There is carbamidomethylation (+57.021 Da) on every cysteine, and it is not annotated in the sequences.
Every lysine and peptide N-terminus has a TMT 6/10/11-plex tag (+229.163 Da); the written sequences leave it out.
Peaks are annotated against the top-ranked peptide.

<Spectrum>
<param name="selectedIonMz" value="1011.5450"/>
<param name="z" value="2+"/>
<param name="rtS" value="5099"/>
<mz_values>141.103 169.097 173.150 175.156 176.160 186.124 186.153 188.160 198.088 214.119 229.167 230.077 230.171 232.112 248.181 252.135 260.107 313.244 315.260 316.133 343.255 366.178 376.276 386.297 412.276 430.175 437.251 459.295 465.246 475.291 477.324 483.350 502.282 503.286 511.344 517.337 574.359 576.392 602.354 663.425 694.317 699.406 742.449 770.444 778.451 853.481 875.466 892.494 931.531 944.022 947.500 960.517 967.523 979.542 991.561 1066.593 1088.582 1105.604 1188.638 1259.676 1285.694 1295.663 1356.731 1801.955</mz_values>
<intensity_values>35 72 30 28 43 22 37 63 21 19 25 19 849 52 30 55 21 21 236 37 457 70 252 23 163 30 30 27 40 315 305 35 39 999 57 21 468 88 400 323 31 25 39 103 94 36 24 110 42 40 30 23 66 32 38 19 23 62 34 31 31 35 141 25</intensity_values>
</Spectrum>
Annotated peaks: 376.276 is y1 +K | 477.324 is y2 +T | 576.392 is y3 +V | 663.425 is y4 +S | 778.451 is y5 +D | 892.494 is y6 +N | 991.561 is y7 +V | 1105.604 is y8 +N | 343.255 is b1 +L | 503.286 is b2 +C | 602.354 is b3 +V | 699.406 is b4 +P | 770.444 is b5 +A | 875.466 is y6-NH3 | 1088.582 is y8-NH3 | 1188.638 is y9-CH4SO | 1259.676 is y10-CH4SO | 1356.731 is y11-CH4SO | 853.481 is b6-CH4SO | 967.523 is b7-CH4SO | 1066.593 is b8-CH4SO | 1295.663 is b10-CH4SO | 315.260 is a1 | 475.291 is a2 | 574.359 is a3 | 742.449 is a5 | 979.542 is p-CH4SO^2+ | 141.103 is int. PA-CO | 169.097 is int. PA | 186.124 is int. NV-CO | 214.119 is int. NV | 230.077 is int. ND | 232.112 is int. CV-CO | 260.107 is int. CV | 316.133 is int. PAM(ox) | 430.175 is int. PAM(ox)N | 230.171 is intact tag
Rank 1: LCVPAM(ox)NVNDSVTK
Estimated probability: 0.99
PTMs: oxidation on M6
Error: +3.1 ppm
Matched intensity: 85%
Bonds covered: 13 of 13

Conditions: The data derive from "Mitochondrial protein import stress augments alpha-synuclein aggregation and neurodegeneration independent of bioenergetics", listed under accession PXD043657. organism=Mus musculus. Sample details: material: spinal cord, Triton X-100 insoluble fraction; extract: 0.5% Triton X-100 insoluble fraction. The digestion used trypsin. MS used: Orbitrap Fusion Lumos.